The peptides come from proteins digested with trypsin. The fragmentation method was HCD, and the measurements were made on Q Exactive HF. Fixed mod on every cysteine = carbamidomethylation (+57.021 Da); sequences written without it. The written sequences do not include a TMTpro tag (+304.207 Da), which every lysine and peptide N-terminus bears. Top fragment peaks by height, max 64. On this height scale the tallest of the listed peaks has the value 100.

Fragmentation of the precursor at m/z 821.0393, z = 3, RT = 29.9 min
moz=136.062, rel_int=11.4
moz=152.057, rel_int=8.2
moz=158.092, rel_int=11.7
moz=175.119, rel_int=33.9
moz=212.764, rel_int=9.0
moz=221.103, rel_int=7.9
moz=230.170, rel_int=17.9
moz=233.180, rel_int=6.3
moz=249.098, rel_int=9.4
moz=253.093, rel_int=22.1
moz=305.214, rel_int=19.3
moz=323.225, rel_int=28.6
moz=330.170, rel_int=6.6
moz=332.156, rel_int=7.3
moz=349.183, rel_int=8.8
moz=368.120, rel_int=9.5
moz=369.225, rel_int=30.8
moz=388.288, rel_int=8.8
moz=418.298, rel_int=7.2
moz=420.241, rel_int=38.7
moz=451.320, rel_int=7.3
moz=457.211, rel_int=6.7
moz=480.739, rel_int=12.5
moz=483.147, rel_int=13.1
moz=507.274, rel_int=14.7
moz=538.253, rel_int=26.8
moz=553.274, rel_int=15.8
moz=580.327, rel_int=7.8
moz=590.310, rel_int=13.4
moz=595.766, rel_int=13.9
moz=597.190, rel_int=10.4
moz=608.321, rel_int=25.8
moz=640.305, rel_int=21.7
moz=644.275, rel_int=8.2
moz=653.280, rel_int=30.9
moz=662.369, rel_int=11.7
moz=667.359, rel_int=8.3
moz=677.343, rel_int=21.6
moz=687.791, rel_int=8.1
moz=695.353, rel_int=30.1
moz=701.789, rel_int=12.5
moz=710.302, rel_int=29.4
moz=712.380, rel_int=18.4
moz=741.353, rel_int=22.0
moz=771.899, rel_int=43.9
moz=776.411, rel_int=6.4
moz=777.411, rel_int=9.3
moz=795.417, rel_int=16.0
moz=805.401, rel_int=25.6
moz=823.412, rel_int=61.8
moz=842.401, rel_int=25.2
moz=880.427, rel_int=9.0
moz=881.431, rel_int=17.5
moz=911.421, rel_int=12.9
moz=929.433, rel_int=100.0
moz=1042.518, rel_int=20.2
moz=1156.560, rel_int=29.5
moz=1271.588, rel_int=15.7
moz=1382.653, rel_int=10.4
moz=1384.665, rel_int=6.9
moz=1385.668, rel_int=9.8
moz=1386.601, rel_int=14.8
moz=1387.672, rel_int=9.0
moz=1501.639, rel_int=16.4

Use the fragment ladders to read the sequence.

Neutral precursor mass: 2460.096 Da, from m/z 821.0393 at charge 3+.

Beginning at water plus a proton (19.018), read the y ions from the C-terminus:
y1 175.119: +156.101 = R
y3 349.183: +174.064 = perhaps S + S
y5 553.274: +204.091 = a mass that would fit F + G
y6 640.305: +87.031 = S
y7 741.353: +101.048 = T
y8 842.401: +101.048 = T
y9 929.433: +87.032 = S
y10 1042.518: +113.085 = L/I
y11 1156.560: +114.042 = N
y12 1271.588: +115.028 = D
y14 1501.639: +230.051 = perhaps D + D
Whole peptide (MH+) minus the last y ion: 959.46 = a gap that this step does not resolve

b ladder from the N-terminus, baseline proton = 1.007:
b1 420.241: +419.234 = D with the terminal +304.21
b2 507.274: +87.033 = S
b3 608.321: +101.047 = T
b4 695.353: +87.032 = S
b5 823.412: +128.059 = Q

The complement of y 1501.639 lies 137.06 from b 823.412: H

Partial sequence: DSTSQH[gap 230.051]DNLSTTS[gap 204.091][gap 174.064]R. Leu and Ile weigh the same, so both are written L.

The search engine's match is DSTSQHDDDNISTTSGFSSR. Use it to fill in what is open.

DD weighs 230.054, for the gap of 230.051.
GF weighs 204.090, for the gap of 204.091.
SS weighs 174.064, for the gap of 174.064.
Whole peptide: calculated 2460.096 Da, measured 2460.096.

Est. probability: 99%
Peak labels: 175.119 (y1), 349.183 (y3), 553.274 (y5), 640.305 (y6), 741.353 (y7), 842.401 (y8), 929.433 (y9), 1042.518 (y10), 1156.560 (y11), 1271.588 (y12), 1501.639 (y14), 420.241 (b1), 507.274 (b2), 608.321 (b3), 695.353 (b4), 823.412 (b5), 480.739 (b6^2), 538.253 (b7^2), 595.766 (b8^2), 653.280 (b9^2), 710.302 (b10^2), 158.092 (y1-17), 332.156 (y3-17), 590.310 (b3-18), 677.343 (b4-18), 805.401 (b5-18), 644.275 (b9-18^2), 701.789 (b10-17^2), 580.327 (a3), 667.359 (a4), 795.417 (a5), 253.093 (internal HD), 368.120 (internal HDD), 483.147 (internal HDDD), 305.214 (intact tag)